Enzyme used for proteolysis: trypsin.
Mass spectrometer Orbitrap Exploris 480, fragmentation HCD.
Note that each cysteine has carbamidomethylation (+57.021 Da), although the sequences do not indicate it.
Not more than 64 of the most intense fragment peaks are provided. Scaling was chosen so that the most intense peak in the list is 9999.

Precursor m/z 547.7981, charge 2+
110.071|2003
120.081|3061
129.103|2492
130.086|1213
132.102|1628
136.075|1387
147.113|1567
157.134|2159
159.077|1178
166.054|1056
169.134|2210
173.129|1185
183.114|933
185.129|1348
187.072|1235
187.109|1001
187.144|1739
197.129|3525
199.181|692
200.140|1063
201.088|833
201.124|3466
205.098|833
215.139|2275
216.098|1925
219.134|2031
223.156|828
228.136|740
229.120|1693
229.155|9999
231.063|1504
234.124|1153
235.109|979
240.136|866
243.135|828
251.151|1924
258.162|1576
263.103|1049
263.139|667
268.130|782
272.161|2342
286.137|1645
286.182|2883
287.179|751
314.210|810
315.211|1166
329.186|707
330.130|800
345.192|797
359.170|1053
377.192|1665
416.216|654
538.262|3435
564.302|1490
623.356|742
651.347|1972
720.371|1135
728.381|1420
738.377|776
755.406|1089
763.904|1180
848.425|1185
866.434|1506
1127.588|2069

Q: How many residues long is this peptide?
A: 10 amino acid residues.

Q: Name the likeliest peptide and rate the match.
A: HLSAEISQPI
Match probability: 0.99

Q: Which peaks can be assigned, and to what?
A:
132.102,y1
229.155,y2
251.151,b2
538.262,b5
651.347,b6
738.377,b7
866.434,b8
720.371,b7-H2O
848.425,b8-H2O
223.156,a2
623.356,a6
272.161,LSA internal
110.071,immonium H